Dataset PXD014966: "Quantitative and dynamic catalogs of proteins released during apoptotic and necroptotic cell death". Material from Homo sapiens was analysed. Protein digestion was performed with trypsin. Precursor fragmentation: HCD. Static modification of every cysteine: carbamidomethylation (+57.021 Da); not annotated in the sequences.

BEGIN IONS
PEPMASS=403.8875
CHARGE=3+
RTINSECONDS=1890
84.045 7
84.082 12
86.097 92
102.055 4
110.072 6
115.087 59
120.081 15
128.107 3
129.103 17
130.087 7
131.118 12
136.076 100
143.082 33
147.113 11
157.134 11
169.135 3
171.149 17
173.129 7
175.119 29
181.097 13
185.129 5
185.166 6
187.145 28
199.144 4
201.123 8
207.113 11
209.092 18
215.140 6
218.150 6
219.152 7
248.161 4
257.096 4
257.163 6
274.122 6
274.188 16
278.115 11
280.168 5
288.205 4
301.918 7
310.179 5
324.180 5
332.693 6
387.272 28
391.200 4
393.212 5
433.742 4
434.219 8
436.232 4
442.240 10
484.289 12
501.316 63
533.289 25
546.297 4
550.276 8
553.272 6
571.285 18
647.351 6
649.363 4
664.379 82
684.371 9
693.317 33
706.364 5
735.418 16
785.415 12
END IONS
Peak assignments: 84.045 (E-H2O immonium), 84.082 (K-NH3 immonium), 86.097 (L/I immonium), 102.055 (a1), 110.072 (H immonium), 129.103 (y1-H2O), 130.087 (y1-NH3), 147.113 (y1), 209.092 (b2-H2O), 248.161 (y2), 393.212 (y7^2), 433.742 (y8-H2O^2), 442.240 (y4), 553.272 (y5-H2O), 571.285 (y5), 684.371 (y6), 785.415 (y7)
Peptide matches:
#1 EPVVTLEGHTK 99%
Modifications: none | Elemental formula: C53H88N14O18 | Theoretical neutral mass: 1208.6401 Da | Share of listed intensity explained: 24% | Bond coverage: 6 of 10 | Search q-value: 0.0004 | Taxon: Homo sapiens | Neutral mass: 1208.641 Da | Order taken from the database: E1-V4, G8-H9